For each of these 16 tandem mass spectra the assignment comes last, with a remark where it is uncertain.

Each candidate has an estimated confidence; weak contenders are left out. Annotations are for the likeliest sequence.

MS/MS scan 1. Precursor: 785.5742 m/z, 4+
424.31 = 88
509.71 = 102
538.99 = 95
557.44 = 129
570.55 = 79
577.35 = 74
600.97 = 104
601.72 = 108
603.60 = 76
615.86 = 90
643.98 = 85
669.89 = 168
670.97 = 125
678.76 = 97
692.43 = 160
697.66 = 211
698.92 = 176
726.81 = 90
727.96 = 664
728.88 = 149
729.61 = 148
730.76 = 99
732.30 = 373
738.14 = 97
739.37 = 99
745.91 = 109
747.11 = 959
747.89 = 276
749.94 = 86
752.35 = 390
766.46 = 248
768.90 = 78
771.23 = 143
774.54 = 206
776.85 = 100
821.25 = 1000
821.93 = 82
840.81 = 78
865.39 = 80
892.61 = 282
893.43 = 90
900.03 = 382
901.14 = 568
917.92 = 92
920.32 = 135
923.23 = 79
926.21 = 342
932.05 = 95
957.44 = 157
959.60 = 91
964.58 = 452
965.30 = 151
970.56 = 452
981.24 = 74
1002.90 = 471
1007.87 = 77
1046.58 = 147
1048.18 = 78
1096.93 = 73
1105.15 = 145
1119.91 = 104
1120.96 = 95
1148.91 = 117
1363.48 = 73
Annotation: no assignments
Candidate sequences: no reliable match

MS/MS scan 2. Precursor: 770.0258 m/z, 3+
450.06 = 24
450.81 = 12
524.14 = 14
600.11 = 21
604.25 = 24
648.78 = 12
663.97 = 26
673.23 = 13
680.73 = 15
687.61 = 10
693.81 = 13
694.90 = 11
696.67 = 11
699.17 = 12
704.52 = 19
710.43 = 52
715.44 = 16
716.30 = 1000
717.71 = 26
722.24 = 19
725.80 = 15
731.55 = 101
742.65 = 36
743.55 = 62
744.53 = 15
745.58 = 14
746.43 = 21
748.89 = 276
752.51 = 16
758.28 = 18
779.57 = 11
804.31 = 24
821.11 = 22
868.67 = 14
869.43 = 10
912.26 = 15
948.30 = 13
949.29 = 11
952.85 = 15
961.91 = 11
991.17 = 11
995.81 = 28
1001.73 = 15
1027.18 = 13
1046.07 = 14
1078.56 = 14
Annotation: no assignments
Candidate sequences: no reliable match

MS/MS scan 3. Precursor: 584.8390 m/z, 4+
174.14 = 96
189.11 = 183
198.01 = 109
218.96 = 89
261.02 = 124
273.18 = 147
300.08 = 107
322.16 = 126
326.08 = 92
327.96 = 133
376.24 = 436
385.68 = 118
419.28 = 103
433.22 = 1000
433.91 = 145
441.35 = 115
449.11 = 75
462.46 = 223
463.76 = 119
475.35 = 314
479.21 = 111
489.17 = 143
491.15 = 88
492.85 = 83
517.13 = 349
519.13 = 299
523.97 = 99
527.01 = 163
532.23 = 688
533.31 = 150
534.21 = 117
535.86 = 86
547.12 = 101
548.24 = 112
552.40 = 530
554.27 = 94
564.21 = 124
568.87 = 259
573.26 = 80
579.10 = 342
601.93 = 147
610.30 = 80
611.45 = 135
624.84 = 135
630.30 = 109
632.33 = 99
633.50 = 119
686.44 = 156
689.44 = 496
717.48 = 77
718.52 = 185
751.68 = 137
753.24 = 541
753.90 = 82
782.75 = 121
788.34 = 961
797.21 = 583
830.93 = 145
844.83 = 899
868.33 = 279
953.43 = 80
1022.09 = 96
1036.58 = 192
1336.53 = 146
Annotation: y1 = 376.24, y2 = 433.22, y3 = 532.23, y12^2 = 686.44, b7 = 1036.58, b9^2 = 624.84, b10^2 = 689.44, b12^2 = 753.24, b13^2 = 797.21, b8-H3PO4^2 or b7^2 = 519.13, b13-H2O^2 or b13-NH3^2 = 788.34, y3 iso1 = 533.31
Candidate sequences:
* (tmt)-DALRS(ph)LAVLEGASLVVGK(tmt) (0.95)

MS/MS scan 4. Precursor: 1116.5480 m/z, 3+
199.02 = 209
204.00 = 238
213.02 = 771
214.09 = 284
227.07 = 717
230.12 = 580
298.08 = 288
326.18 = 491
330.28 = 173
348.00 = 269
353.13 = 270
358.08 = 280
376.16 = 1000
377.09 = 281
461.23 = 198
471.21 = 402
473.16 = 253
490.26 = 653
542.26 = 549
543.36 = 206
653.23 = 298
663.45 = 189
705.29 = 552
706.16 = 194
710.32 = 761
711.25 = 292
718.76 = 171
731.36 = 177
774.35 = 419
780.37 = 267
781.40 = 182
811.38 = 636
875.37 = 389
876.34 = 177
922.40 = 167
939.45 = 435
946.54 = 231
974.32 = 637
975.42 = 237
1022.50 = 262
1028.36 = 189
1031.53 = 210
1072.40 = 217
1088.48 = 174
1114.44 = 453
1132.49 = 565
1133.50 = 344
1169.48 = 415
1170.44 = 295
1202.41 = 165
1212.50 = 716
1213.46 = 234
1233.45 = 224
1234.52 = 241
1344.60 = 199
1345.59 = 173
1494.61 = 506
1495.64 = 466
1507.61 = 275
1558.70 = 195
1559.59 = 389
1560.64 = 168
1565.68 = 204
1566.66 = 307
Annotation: y1 = 376.16, y2 = 490.26, y3 = 653.23, y4 = 710.32, y5 = 811.38, y6 = 939.45, y8 = 1233.45, y10^2 = 731.36, y11 = 1558.70, b1 = 358.08, b2 = 471.21, b3 = 542.26, b4 = 705.29, b4^2 = 353.13, b7 = 1072.40, y2-NH3 = 473.16, y6-NH3 = 922.40, b5-H3PO4 = 774.35, b6-H3PO4 = 875.37, b8-H3PO4 = 1031.53, b9-H3PO4 = 1132.49, b9-H2O = 1212.50, b11-H3PO4 = 1344.60, b12-H3PO4 = 1507.61, y1 iso1 = 377.09, b3 iso1 = 543.36, b4 iso1 = 706.16, y4 iso1 = 711.25, b6-H3PO4 iso1 = 876.34, b9-H3PO4 iso1 = 1133.50, b11-H3PO4 iso1 = 1345.59
Candidate sequences:
* (tmt)-QLAYS(ph)TVGTPDYIAPEVFM(ox)QTGYNK(tmt) (0.65)
* (tmt)-QLAYSTVGT(ph)PDYIAPEVFM(ox)QTGYNK(tmt) (0.25)
* (tmt)-QLAYST(ph)VGTPDYIAPEVFM(ox)QTGYNK(tmt) (0.10)
The peaks do not settle the modification site.

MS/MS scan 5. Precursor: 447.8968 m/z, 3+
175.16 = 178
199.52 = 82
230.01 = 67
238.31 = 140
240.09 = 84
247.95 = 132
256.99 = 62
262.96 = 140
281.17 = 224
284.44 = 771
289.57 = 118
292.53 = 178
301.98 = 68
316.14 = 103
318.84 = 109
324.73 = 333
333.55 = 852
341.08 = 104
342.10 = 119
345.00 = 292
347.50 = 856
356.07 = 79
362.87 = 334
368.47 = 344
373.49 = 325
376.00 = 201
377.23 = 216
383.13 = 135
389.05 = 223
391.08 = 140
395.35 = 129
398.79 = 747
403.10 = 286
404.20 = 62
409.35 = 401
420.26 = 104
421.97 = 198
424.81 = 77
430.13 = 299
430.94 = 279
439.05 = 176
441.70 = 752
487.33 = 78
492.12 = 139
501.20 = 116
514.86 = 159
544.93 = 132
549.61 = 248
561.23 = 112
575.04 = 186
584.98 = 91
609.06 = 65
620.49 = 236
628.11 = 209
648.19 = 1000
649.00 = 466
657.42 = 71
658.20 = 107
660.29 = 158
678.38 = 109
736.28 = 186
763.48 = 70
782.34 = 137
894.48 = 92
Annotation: y1 = 175.16, y4 = 561.23, y4^2 = 281.17, y5 = 648.19, y5^2 = 324.73, b4^2 = 347.50, b6 = 894.48, y3-H2O = 430.13, b5-H2O = 763.48, b5-H3PO4^2 = 342.10, b6-H3PO4^2 = 398.79, b7-H3PO4^2 = 492.12, y5 iso1 = 649.00
Candidate sequences:
* (tmt)-TS(ph)PVSLWSR (0.85)
* (tmt)-T(ph)SPVSLWSR (0.10)
The peaks do not settle the modification site.

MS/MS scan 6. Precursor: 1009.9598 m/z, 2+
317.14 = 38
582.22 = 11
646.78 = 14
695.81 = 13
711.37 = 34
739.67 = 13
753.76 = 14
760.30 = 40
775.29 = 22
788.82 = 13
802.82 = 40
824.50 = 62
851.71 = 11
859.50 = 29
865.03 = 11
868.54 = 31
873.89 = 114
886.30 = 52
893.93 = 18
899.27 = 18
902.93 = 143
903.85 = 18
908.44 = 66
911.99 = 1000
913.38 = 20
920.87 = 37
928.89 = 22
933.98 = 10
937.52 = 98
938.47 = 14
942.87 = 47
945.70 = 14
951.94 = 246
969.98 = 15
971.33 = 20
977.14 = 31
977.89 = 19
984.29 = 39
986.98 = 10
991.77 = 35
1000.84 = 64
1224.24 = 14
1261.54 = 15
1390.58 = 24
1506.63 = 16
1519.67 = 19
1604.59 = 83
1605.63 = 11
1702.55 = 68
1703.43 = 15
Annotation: y9 = 984.29, y13 = 1702.55, b1 = 317.14, b4 = 868.54, b8 = 1390.58, b9 = 1519.67, b9^2 = 760.30, b11^2 = 824.50, b12^2 = 873.89, y9-H3PO4 = 886.30, y13-H3PO4 = 1604.59, y13-H3PO4^2 = 802.82, b5-H3PO4 = 937.52, b9-H3PO4^2 = 711.37, b11-H3PO4^2 = 775.29, b13-H3PO4^2 = 908.44, prec-H2O^2 = 1000.84, b5-H3PO4 iso1 = 938.47, y13 iso1 = 1703.43
Candidate sequences:
* (tmt)-SPPK(tmt)S(ph)PEEEGAVS(ph)S (0.90)
* (tmt)-SPPK(tmt)S(ph)PEEEGAVSS(ph) (0.05)
The peaks do not settle the modification site.

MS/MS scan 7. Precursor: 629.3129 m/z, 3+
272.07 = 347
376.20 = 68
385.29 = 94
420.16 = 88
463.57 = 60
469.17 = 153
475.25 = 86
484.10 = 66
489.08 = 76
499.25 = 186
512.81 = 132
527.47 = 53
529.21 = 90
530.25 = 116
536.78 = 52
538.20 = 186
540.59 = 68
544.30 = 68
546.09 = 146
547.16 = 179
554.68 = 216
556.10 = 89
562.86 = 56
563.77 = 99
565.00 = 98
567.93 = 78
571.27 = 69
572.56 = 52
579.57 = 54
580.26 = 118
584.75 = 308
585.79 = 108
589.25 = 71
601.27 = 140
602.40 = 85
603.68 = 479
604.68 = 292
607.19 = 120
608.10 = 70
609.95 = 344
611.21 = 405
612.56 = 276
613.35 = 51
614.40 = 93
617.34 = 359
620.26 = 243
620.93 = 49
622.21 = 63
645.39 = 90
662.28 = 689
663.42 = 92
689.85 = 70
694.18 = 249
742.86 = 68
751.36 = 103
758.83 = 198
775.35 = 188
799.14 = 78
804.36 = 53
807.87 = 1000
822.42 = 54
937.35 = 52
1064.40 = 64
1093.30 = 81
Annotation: y2 = 272.07, y3 = 385.29, y4 = 499.25, y5 = 662.28, y6 = 775.35, y8^2 = 475.25, y9 = 1064.40, b6 = 822.42, b7 = 937.35, b7^2 = 469.17, b8^2 = 512.81, b9^2 = 556.10, b11^2 = 694.18, b12^2 = 751.36, b13^2 = 807.87, b4-H3PO4 = 538.20, b6-H2O = 804.36, b7-H3PO4^2 = 420.16, b10-H3PO4^2 = 563.77, b10-H2O^2 = 603.68, b13-H3PO4^2 = 758.83, b3-H2O or b9-H2O^2 = 547.16, b11-H3PO4^2 or y5-NH3 = 645.39, y5 iso1 = 663.42
Candidate sequences:
* (tmt)-APS(ph)ASVDSSLYNLPR (0.75)
* (tmt)-APSAS(ph)VDSSLYNLPR (0.25)
The peaks do not settle the modification site.

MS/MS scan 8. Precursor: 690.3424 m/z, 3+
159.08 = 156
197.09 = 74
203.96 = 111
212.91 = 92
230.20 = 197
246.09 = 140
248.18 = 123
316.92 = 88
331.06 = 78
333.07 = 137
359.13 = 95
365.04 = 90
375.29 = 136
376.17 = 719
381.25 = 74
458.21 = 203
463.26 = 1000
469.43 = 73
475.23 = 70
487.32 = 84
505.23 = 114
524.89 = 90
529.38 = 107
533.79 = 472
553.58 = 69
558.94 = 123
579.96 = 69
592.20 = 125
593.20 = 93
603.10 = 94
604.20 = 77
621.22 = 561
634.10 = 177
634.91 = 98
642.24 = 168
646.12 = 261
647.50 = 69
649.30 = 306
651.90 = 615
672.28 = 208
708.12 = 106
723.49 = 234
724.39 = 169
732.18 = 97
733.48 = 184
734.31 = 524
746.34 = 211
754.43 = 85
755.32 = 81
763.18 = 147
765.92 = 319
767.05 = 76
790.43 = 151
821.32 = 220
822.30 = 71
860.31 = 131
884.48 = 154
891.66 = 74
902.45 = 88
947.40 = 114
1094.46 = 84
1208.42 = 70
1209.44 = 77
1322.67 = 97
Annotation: y1 = 376.17, y2 = 463.26, y3 = 649.30, y4 = 763.18, b1 = 359.13, b2 = 458.21, b3 = 621.22, b4 = 734.31, b5 = 821.32, y4-NH3 = 746.34, b7-H3PO4 = 947.40, b8-H3PO4 = 1094.46, b9-H3PO4 = 1208.42, a1 = 331.06, y5-NH3 or b6-H2O = 860.31, imm. W = 159.08, b5 iso1 = 822.30
Candidate sequences:
* (tmt)-EVYLSGS(ph)FNNWSK(tmt) (0.85)
* (tmt)-EVYLS(ph)GSFNNWSK(tmt) (0.15)
The peaks do not settle the modification site.

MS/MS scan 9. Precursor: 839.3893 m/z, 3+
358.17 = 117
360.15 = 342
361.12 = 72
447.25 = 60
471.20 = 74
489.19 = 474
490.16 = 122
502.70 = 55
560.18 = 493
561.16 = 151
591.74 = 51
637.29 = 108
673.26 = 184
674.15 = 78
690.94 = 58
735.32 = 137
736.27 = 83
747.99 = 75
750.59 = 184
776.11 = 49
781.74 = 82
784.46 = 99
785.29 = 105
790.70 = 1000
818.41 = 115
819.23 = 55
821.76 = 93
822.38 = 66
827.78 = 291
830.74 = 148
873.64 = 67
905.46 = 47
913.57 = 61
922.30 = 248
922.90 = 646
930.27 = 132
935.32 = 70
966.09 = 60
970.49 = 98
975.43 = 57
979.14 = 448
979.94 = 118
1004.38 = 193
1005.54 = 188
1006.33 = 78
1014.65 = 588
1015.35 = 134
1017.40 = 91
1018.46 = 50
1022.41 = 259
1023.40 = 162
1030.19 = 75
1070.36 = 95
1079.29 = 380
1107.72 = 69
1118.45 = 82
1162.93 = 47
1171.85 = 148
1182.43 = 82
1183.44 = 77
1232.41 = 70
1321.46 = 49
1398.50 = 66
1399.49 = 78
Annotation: y3 = 360.15, y4 = 489.19, y5 = 560.18, y6 = 673.26, y9 = 1017.40, y10 = 1118.45, y13^2 = 747.99, b1 = 358.17, b4 = 735.32, b7 = 1022.41, b8 = 1182.43, b10 = 1398.50, b11^2 = 750.59, b14^2 = 922.90, b15^2 = 979.14, b16^2 = 1014.65, b17^2 = 1079.29, b19^2 = 1171.85, y4-H2O = 471.20, b4-H3PO4 = 637.29, b5-H2O = 818.41, b6-H2O = 905.46, b7-H2O = 1004.38, b10-H2O^2 = 690.94, b14-H3PO4^2 = 873.64, b17-H3PO4^2 = 1030.19, y7-NH3 or b12-H2O^2 = 785.29, y8 or b15-H3PO4^2 = 930.27, y3 iso1 = 361.12, y4 iso1 = 490.16, y5 iso1 = 561.16, y6 iso1 = 674.15, b4 iso1 = 736.27, y9 iso1 = 1018.46, b7 iso1 = 1023.40, b8 iso1 = 1183.44
Candidate sequences:
* (tmt)-QPT(ph)VTSVC(cam)SETSQELAEGQR (0.90)
* (tmt)-QPTVT(ph)SVC(cam)SETSQELAEGQR (0.05)
The peaks do not settle the modification site.

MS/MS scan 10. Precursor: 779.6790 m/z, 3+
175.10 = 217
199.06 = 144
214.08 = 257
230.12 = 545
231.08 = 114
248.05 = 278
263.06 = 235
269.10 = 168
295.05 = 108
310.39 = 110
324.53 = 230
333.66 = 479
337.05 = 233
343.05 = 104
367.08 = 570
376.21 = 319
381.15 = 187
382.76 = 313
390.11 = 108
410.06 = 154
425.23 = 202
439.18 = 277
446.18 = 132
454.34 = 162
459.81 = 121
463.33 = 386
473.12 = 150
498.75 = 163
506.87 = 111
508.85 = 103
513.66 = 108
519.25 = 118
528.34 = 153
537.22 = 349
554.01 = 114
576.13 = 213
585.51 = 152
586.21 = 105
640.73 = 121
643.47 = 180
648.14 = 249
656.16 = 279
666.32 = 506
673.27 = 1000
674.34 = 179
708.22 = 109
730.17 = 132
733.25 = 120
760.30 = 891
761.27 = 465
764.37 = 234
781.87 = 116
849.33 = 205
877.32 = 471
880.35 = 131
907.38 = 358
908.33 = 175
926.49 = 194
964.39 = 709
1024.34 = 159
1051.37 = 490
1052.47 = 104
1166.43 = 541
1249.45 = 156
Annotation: y1 = 175.10, y3 = 463.33, y4 = 576.13, y5 = 673.27, y5^2 = 337.05, y6 = 760.30, y7 = 907.38, y8 = 964.39, y9 = 1051.37, y10 = 1166.43, b1 = 367.08, b4 = 764.37, b4^2 = 382.76, b5 = 877.32, b5^2 = 439.18, b6 = 1024.34, b7^2 = 586.21, b3-H3PO4^2 = 269.10, b4-H3PO4 = 666.32, b4-H3PO4^2 = 333.66, b5-H3PO4^2 = 390.11, b6-H3PO4 = 926.49, a5 = 849.33, y7^2 or b2 = 454.34, b3-H3PO4 or b7-H3PO4^2 = 537.22, y5 iso1 = 674.34, y6 iso1 = 761.27, y7 iso1 = 908.33, y9 iso1 = 1052.47
Candidate sequences:
* (tmt)-HST(ph)ELFM(ox)DSGFSPLC(cam)QR (0.70)
* (tmt)-HS(ph)TELFM(ox)DSGFSPLC(cam)QR (0.30)
The peaks do not settle the modification site.

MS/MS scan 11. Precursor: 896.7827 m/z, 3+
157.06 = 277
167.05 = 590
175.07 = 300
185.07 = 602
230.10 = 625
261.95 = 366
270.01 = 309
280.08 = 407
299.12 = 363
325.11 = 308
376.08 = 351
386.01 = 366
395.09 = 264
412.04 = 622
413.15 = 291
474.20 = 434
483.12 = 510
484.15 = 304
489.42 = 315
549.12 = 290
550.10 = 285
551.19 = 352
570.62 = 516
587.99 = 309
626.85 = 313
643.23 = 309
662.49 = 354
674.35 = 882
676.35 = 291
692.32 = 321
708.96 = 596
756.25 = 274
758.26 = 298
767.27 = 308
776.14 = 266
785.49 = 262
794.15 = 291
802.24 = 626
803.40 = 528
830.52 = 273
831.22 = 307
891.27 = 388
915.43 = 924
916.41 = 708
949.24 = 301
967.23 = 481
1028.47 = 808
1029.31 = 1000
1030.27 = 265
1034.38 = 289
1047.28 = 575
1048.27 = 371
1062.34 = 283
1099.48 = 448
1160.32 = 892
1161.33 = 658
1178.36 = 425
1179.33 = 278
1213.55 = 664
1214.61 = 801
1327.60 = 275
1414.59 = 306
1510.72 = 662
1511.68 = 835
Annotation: y1 = 175.07, y2 = 261.95, y4 = 474.20, y6 = 674.35, y7 = 802.24, y8 = 915.43, y9 = 1028.47, y10 = 1099.48, y11 = 1213.55, y14 = 1510.72, y14^2 = 756.25, b4 = 776.14, b8 = 1178.36, b13^2 = 831.22, y1-H2O = 157.06, b3-H3PO4 = 549.12, b4-H2O = 758.26, b7-H2O = 1047.28, b8-H2O = 1160.32, b17-H2O^2 = 1034.38, b7-H2O iso1 = 1048.27, b8-H2O iso1 = 1161.33, b8 iso1 = 1179.33
Candidate sequences:
* (tmt)-S(ph)SYEDSSLPSINALLQAEVLSR (0.70)
* (tmt)-SS(ph)YEDSSLPSINALLQAEVLSR (0.25)
The peaks do not settle the modification site.

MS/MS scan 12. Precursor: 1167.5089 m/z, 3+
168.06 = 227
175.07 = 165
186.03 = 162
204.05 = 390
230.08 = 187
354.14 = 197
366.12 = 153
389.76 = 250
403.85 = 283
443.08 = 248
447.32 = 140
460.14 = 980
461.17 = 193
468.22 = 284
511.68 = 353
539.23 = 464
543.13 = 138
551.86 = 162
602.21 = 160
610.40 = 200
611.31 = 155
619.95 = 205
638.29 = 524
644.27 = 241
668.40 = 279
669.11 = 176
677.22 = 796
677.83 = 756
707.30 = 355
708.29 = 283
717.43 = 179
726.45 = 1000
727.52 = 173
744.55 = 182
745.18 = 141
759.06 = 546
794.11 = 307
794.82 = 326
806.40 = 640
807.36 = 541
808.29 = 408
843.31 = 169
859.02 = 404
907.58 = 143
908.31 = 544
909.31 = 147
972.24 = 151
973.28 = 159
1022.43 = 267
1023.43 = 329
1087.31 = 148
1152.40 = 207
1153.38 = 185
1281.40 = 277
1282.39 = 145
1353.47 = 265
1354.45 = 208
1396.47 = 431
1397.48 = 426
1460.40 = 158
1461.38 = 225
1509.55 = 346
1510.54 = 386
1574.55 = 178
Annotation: y1 = 175.07, y4 = 460.14, y6 = 708.29, y9 = 1087.31, y12 = 1460.40, b2 = 468.22, b3 = 539.23, b4 = 638.29, b11^2 = 726.45, b13^2 = 843.31, y4-NH3 = 443.08, b5-H3PO4 = 707.30, b5-H3PO4^2 = 354.14, b6-H3PO4 = 806.40, b6-H3PO4^2 = 403.85, b7-H3PO4^2 = 447.32, b8-H3PO4 = 1022.43, b8-H3PO4^2 = 511.68, b10-H3PO4^2 = 619.95, b11-H3PO4^2 = 677.22, b12-H3PO4^2 = 759.06, b13-H3PO4^2 = 794.82, b14-H3PO4^2 = 859.02, y15^2 or b14^2 = 908.31, y8 or b16-H3PO4^2 = 972.24, y4 iso1 = 461.17
Candidate sequences:
* (tmt)-THAVS(ph)VSETDDYAEIIDEEDTYTM(ox)PSTR (0.85)
* (tmt)-THAVSVS(ph)ETDDYAEIIDEEDTYTM(ox)PSTR (0.10)
The peaks do not settle the modification site.

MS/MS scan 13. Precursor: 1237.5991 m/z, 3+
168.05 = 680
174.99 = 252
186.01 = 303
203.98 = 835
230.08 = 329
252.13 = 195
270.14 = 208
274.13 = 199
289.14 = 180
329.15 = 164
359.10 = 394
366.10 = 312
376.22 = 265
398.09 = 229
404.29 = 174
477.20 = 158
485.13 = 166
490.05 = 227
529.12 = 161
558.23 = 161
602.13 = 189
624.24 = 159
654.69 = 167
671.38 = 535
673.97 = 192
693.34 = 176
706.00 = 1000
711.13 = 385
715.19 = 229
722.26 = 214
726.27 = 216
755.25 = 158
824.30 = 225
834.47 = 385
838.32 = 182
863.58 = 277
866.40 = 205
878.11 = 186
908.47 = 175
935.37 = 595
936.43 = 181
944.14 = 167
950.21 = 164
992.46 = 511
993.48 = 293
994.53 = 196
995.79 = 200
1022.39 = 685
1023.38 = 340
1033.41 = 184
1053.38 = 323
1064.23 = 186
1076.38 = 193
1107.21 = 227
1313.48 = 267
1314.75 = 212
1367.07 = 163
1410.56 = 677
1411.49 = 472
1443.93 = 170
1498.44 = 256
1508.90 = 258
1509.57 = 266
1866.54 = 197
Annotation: no assignments
Candidate sequences: unassigned

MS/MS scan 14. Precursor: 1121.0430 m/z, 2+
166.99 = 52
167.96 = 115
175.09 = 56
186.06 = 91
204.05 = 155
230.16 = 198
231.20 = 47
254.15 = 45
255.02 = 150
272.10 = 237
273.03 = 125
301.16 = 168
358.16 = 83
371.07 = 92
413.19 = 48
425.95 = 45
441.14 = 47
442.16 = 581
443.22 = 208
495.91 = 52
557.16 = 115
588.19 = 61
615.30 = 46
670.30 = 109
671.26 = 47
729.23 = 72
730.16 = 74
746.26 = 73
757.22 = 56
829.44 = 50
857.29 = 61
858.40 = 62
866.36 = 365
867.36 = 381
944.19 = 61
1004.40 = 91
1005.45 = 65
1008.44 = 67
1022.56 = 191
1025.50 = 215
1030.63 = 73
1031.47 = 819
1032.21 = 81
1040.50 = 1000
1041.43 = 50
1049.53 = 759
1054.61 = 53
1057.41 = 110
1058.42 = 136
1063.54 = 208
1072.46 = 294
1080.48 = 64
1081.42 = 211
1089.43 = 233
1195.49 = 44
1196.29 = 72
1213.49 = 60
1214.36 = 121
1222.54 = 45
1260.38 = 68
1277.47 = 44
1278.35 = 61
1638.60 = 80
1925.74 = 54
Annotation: y1 = 175.09, y2 = 272.10, y3 = 371.07, y4 = 442.16, y5 = 557.16, y6 = 670.30, y8 = 866.36, b1 = 301.16, b2 = 358.16, b8 = 1008.44, y2-H2O = 254.15, y2-NH3 = 255.02, y10-H3PO4 = 1022.56, y12-H3PO4 = 1222.54, b11-H3PO4 = 1277.47, prec-H3PO4^2 = 1072.46, y4 iso1 = 443.22, y6 iso1 = 671.26
Candidate sequences:
* (tmt)-AGM(ox)SSNQSISS(ph)PVLDAVPR (0.40)
* (tmt)-AGM(ox)S(ph)SNQSISSPVLDAVPR (0.25)
* (tmt)-AGM(ox)SS(ph)NQSISSPVLDAVPR (0.15)
* (tmt)-AGM(ox)SSNQS(ph)ISSPVLDAVPR (0.10)
The peaks do not settle the modification site.

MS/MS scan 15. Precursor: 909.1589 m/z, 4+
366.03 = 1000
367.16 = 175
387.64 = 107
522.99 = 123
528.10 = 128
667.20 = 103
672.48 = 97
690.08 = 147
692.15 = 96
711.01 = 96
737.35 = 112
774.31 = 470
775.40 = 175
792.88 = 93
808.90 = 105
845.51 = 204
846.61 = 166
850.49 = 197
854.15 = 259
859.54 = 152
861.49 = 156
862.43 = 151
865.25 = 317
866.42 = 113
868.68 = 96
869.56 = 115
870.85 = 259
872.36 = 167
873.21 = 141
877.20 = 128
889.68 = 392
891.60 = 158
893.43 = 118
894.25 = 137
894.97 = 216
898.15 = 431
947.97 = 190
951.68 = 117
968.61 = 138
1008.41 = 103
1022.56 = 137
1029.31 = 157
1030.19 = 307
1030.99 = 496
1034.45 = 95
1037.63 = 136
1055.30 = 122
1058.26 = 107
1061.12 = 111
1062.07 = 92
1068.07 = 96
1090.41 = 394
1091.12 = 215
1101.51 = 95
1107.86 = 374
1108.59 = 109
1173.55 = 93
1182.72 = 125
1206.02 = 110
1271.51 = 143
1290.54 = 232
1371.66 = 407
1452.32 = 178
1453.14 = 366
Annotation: no assignments
Candidate sequences: no reliable match

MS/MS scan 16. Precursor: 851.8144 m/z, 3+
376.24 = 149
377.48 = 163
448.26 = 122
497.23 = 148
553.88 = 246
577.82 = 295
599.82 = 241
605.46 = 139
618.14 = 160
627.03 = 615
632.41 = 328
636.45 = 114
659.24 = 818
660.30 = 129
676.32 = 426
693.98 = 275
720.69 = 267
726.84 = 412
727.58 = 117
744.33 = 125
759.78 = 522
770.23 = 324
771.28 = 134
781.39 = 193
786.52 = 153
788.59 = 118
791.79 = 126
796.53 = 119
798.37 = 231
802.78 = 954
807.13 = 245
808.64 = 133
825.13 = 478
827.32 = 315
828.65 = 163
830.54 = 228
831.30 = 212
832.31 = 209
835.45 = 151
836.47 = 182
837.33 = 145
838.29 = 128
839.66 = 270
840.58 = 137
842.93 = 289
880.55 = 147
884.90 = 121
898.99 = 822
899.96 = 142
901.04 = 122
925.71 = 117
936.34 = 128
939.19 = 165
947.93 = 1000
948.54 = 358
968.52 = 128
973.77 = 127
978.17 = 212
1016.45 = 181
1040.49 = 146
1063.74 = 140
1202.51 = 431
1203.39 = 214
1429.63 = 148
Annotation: y3 = 376.24, y6 = 659.24, y7 = 1016.45, y8 = 1202.51, y10 = 1429.63, b4 = 830.54, b7^2 = 627.03, b8^2 = 676.32, b10^2 = 948.54, b13^3 = 726.84, b14^3 = 759.78, b15^3 = 802.78, b7-H3PO4^2 = 577.82, b10-H3PO4^2 = 898.99, b10-H2O^2 = 939.19, b15-H3PO4^3 = 770.23, b10^3 or b11-H3PO4^3 = 632.41, b13-H3PO4^2 or b12^2 = 1040.49, y6 iso1 = 660.30, y8 iso1 = 1203.39
Candidate sequences:
* (tmt)-K(tmt)SGVT(ph)IQVWK(tmt)PSVVEE (0.90)
* (tmt)-K(tmt)S(ph)GVTIQVWK(tmt)PSVVEE (0.10)
The peaks do not settle the modification site.

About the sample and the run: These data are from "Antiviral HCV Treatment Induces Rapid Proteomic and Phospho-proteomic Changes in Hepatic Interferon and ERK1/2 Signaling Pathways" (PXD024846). In terms of species, the sample is from Homo sapiens. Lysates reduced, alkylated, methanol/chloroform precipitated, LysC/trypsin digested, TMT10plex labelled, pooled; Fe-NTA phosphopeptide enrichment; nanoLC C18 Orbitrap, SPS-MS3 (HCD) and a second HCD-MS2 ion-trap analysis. What were the spectra measured on? Orbitrap Fusion. Fragments were measured at unit resolution, so match them within 0.5 m/z.